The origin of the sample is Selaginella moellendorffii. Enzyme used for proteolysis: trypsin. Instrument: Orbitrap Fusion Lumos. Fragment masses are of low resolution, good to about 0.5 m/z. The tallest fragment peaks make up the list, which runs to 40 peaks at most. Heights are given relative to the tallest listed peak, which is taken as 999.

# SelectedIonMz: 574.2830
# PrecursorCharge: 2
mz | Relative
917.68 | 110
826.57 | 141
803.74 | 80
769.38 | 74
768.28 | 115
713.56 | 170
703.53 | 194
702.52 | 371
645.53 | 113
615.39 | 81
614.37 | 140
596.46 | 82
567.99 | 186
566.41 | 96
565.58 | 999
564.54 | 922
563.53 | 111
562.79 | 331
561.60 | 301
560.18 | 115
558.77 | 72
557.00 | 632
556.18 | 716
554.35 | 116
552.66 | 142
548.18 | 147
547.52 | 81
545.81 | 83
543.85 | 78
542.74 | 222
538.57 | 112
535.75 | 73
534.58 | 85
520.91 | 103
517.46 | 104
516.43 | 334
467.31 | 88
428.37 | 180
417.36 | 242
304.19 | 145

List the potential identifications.
ETNTGEVIER
Match confidence: high, 99%

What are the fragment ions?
[(304.19, "y2"), (417.36, "y3"), (428.37, "b4-H2O"), (516.43, "y4"), (517.46, "y4 M+1"), (565.58, "precursor-H2O^2+"), (614.37, "b6-H2O"), (645.53, "y5"), (702.52, "y6"), (703.53, "y6 M+1"), (826.57, "b8-H2O"), (917.68, "y8")]